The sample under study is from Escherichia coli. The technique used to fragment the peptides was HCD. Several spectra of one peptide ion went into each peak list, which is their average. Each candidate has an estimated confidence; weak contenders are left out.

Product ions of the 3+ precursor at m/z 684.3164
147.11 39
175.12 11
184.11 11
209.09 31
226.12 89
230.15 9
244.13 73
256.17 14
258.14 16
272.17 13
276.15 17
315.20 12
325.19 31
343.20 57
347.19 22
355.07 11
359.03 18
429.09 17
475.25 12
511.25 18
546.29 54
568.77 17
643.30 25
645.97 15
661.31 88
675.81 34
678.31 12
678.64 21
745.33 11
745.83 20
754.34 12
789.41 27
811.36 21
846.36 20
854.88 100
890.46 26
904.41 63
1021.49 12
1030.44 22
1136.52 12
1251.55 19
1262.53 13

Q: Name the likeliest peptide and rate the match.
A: DKVSNQQDDMTKN[Deamidated]AQAEK (0.99)

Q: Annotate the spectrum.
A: y1 147.11, y2 276.15, y3 347.19, y4 475.25, y5 546.29, y6 661.31, y7 789.41, y8 890.46, y9 1021.49, y9^2 511.25, y10 1136.52, y10^2 568.77, y11 1251.55, y13^2 754.34, y14^2 811.36, y15^2 854.88, y16^2 904.41, y17^3 645.97, b2 244.13, b3 343.20, b9 1030.44, b11 1262.53, y2-18 258.14, y6-18 643.30, y13-18^2 745.33, y13-17^2 745.83, y15-17^2 846.36, b2-18 226.12, b3-18 325.19, a3 315.20, precursor-18^3 678.31, precursor-17^3 678.64, int. TK 230.15